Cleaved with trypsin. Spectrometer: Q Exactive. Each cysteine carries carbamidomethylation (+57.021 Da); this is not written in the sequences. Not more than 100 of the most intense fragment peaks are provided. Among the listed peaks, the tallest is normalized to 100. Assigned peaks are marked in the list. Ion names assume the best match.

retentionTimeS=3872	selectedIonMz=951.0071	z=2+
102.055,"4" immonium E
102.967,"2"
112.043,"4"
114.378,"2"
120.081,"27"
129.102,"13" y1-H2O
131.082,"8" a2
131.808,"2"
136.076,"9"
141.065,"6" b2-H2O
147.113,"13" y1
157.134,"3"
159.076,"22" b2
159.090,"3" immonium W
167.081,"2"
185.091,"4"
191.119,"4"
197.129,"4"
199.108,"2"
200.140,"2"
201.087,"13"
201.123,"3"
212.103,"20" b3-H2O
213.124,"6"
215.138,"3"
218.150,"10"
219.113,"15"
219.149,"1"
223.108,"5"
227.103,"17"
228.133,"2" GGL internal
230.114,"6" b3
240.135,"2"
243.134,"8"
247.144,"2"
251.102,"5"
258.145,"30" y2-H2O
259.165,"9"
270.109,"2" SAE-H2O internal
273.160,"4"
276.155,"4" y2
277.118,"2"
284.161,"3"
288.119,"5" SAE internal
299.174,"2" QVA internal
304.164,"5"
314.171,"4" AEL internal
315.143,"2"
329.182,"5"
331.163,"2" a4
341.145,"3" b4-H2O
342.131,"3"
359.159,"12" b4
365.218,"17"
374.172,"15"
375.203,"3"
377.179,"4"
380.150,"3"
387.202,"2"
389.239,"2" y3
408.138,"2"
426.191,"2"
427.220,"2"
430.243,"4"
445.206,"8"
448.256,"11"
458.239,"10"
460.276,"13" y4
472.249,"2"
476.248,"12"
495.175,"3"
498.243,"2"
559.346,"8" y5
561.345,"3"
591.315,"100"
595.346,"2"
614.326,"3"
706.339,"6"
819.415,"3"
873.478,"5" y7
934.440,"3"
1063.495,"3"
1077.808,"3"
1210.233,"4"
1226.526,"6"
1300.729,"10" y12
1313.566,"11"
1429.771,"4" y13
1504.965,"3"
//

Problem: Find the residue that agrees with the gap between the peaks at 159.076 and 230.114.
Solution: Difference 71.038, in line with alanine (A) (residue mass 71.037).

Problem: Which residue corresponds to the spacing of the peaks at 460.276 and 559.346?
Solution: Difference 99.070, in line with valine (V) (residue mass 99.068).

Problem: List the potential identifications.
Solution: ASAELESGGLLWQVALEK (0.99)
Apparently also in the isolation window: TGVFAISYEDIDPEFAK (2+), giving y2 218.150, y3 365.218, b5 476.248, y5 591.315, y6 706.339, y9 1063.495